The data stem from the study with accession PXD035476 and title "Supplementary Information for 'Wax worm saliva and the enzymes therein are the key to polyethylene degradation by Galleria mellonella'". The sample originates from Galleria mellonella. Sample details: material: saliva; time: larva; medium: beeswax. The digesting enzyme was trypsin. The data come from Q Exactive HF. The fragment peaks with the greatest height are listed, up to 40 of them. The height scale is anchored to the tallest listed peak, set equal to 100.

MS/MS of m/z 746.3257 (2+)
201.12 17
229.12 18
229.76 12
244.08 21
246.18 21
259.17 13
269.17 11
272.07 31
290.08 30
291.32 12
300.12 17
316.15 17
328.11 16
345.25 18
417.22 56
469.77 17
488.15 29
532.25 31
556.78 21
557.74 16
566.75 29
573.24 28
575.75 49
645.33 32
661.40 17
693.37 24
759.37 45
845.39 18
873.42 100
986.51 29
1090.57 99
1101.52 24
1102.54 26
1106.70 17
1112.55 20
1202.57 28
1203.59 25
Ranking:
1) EC(cam)TDINNLDNQR, 0.90
Elemental formula: C57H94N20O25S; Mass error: -3.4 ppm; Cleavages seen: 8 of 11; Protein: ATP-dependent (S)-NAD(P)H-hydrate dehydratase (LOC113521864, A0A6J3C1R1); Location: 41-52; Observed mass: 1490.637 Da; Stretches of unproven order: E1-C2, N10-R12
Labelled peaks: 201.12 = int(DI-CO); 229.12 = int(DI); 272.07 = b2-H2O+; 290.08 = b2+; 417.22 = y3+; 488.15 = b4-H2O+; 532.25 = y4+; 645.33 = y5+; 759.37 = y6+; 873.42 = y7+; 986.51 = y8+; 1101.52 = y9+; 1202.57 = y10+